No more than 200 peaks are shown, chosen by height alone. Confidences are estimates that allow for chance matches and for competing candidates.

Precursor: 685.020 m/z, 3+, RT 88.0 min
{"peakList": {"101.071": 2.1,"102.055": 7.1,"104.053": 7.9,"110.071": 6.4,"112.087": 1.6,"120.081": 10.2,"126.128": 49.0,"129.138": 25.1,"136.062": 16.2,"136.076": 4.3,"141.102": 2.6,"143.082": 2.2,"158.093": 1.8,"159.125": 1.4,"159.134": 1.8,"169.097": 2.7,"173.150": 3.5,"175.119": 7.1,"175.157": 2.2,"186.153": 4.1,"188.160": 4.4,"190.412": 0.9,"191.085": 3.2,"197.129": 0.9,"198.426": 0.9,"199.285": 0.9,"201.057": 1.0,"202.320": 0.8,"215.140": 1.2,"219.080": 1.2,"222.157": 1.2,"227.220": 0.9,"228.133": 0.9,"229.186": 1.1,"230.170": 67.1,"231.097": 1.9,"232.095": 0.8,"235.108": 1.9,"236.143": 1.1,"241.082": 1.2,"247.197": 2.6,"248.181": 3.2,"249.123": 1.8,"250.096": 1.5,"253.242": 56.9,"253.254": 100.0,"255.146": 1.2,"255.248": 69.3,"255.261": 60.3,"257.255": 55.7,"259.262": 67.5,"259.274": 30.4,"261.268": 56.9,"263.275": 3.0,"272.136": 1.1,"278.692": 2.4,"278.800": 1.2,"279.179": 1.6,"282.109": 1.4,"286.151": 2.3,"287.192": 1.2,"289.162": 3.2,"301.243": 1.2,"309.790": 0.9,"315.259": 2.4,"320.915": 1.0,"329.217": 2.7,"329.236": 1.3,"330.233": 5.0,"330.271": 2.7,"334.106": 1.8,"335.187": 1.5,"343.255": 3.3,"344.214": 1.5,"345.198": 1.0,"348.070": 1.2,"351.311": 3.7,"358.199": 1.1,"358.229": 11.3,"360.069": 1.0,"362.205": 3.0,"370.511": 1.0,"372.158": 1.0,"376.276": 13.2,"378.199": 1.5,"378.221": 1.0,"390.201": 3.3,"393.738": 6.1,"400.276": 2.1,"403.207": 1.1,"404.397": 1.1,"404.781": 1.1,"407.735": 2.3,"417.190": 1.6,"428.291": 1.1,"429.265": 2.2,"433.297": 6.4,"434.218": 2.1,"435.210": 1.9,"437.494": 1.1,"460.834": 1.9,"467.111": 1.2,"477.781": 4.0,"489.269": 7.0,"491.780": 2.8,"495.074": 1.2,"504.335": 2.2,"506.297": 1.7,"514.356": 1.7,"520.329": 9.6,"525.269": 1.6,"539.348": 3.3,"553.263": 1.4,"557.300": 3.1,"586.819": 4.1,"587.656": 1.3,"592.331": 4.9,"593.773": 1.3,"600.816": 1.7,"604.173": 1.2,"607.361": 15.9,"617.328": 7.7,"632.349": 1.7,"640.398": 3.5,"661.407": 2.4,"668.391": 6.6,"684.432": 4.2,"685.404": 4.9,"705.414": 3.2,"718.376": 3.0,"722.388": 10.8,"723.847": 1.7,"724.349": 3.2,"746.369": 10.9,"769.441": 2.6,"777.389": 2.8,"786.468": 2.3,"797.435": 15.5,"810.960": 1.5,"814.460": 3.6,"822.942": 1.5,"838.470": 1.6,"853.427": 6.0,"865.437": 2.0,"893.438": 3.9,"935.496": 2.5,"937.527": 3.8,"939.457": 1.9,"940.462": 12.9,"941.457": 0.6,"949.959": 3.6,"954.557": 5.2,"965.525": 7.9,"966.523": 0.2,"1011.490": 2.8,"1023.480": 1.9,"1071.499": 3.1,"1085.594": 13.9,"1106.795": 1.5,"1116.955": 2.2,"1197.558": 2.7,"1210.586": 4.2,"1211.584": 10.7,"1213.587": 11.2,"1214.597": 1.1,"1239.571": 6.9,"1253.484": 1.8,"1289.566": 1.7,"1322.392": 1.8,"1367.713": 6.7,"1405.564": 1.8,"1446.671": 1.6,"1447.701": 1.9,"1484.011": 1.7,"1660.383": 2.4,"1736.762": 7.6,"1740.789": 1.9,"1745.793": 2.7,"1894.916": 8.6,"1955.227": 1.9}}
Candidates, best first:
* (tmt)-LGREEPAMSMDSSGK(tmt) (confidence 90%)
PTMs: a TMT 6/10/11-plex tag on the N-terminus and a TMT 6/10/11-plex tag on K15; Chemical formula: C79[13C]8H147N21[15N]2O29S2; Bond coverage: 12 of 14; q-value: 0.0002; Protein: Beta'-coat protein (MGAL_10B047961, A0A8B6CNW7); Position in protein: 299-313; Species: Mytilus galloprovincialis
Labelled peaks: 102.06 -> imm E, 104.05 -> imm M, 112.09 -> imm R-NH3, 126.13 -> reporter ion, 129.14 -> reporter ion, 230.17 -> intact tag, 278.69 -> b3++, 315.26 -> a1, 343.26 -> b1, 376.28 -> y1, 400.28 -> b2, 407.74 -> b5++, 433.30 -> y2, 491.78 -> b7++, 520.33 -> y3, 539.35 -> b3-NH3, 557.30 -> b8++, 600.82 -> b9++, 607.36 -> y4, 668.39 -> b4-NH3, 722.39 -> y5, 723.85 -> b11++, 786.47 -> a5, 797.44 -> b5-NH3, 814.46 -> b5, 853.43 -> y6, 940.46 -> y7, 941.46 -> y7 iso1, 965.53 -> b7-NH3, 966.52 -> b7-NH3 iso1, 1071.50 -> y8

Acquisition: Biological source: Mytilus galloprovincialis. Experimental condition: material: oocytes; multiplexed conditions: seawater control, DMSO 1.5 M, ethylene glycol 1.5 M, each cryoprotectant with flash freezing or monitored slow freezing; fraction: 3. The sample was digested using trypsin. The spectra were recorded on LTQ Orbitrap Elite.